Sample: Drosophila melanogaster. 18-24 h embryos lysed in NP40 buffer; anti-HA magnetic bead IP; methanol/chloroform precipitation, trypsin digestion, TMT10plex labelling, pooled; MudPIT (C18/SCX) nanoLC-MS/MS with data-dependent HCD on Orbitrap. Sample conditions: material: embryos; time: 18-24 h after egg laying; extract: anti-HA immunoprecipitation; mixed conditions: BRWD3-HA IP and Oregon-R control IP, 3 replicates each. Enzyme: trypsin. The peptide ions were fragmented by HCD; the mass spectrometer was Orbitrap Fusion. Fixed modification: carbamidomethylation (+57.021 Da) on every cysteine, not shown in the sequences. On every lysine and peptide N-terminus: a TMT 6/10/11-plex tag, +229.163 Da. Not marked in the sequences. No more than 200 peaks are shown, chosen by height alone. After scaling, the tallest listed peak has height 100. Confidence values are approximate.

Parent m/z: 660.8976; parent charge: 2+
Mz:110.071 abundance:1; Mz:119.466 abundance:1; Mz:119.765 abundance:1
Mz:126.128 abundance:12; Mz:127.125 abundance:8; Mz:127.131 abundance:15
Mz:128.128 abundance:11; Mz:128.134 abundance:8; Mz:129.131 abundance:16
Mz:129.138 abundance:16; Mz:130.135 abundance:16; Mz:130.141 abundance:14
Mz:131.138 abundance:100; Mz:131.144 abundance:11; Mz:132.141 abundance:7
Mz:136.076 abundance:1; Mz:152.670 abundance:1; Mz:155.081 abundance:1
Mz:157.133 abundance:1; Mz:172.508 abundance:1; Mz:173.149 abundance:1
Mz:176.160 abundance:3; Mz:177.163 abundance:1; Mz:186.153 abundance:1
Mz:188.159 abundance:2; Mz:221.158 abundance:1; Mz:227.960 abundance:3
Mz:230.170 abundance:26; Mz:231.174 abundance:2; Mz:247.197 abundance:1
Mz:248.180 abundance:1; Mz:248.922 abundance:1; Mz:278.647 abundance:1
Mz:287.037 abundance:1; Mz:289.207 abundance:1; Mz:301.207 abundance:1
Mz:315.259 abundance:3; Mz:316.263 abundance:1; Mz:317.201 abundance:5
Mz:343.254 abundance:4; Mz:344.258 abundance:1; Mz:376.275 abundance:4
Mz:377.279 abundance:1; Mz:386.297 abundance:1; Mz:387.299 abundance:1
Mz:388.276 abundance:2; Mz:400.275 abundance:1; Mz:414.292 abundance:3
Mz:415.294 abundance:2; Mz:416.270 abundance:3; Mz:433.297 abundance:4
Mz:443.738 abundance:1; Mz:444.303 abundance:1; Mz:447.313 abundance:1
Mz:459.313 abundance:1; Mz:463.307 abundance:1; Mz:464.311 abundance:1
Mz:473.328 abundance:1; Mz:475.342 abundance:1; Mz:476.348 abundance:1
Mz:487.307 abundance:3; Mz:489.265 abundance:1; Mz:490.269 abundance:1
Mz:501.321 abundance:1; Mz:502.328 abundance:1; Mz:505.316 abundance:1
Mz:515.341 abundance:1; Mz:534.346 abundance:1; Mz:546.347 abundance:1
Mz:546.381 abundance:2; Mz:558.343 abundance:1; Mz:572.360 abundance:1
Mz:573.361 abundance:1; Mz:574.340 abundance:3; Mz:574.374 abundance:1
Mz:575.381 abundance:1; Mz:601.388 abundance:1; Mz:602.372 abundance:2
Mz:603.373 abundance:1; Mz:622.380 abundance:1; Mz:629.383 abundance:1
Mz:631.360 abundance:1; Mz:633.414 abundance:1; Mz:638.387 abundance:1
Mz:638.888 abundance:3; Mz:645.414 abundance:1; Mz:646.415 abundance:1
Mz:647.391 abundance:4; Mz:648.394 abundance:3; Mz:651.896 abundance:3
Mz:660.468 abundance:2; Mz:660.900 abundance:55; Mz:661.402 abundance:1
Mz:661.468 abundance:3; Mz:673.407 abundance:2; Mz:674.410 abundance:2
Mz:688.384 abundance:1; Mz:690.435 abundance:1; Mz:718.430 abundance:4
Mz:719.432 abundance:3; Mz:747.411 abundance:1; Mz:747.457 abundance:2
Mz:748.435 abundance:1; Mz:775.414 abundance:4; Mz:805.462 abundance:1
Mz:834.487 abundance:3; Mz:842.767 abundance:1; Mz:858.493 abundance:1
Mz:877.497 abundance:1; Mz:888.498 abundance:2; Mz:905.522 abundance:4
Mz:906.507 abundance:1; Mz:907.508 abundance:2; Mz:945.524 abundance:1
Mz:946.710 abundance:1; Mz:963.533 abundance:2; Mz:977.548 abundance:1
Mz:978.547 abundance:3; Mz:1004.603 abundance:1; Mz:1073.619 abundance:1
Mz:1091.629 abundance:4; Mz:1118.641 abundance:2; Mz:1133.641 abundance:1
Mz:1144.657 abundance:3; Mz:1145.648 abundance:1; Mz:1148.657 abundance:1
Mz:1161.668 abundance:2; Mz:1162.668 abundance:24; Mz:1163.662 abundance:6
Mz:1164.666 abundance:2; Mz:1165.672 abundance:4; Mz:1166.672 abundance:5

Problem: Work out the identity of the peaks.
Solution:
y1 +K: 376.28
y2 +G: 433.30
y3 +I: 546.38
y4 +S: 633.41
y5 +G: 690.44
y6 +G: 747.46
y7 +S: 834.49
y8 +A: 905.52
b1 +S: 317.20
b2 +V: 416.27
b3 +A: 487.31
b4 +S: 574.34
b5 +G: 631.36
b6 +G: 688.38
b7 +S: 775.41
b8 +I: 888.50
b9 +G: 945.52
y5-NH3: 673.41
a1: 289.21
a2: 388.28
a3: 459.31
a4: 546.35
parent-H2O++: 651.90
parent++: 660.90
tag ion: 230.17
tag reporter: 126.13
tag reporter: 127.13
tag reporter: 127.13
tag reporter: 128.13
tag reporter: 128.13
tag reporter: 129.13
tag reporter: 129.14
tag reporter: 130.14
tag reporter: 130.14
tag reporter: 131.14
tag reporter: 131.14
tag reporter isotope: 132.14
tag ion isotope: 231.17
y1 isotope: 377.28
parent++ isotope: 661.40

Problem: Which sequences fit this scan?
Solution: SVASGGSIGK (near certain)

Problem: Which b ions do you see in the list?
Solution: b1, b2, b3, b4, b5, b6, b7, b8 and b9.

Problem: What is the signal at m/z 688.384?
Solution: m/z 688.384 is identified as b6, representing the first 6 residues (SVASGG), charge 1+.

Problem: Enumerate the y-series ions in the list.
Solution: y1, y2, y3, y4, y5, y6, y7 and y8.

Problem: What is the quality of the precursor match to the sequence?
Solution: The deviation from the calculated m/z of 660.8980 is -0.6 ppm.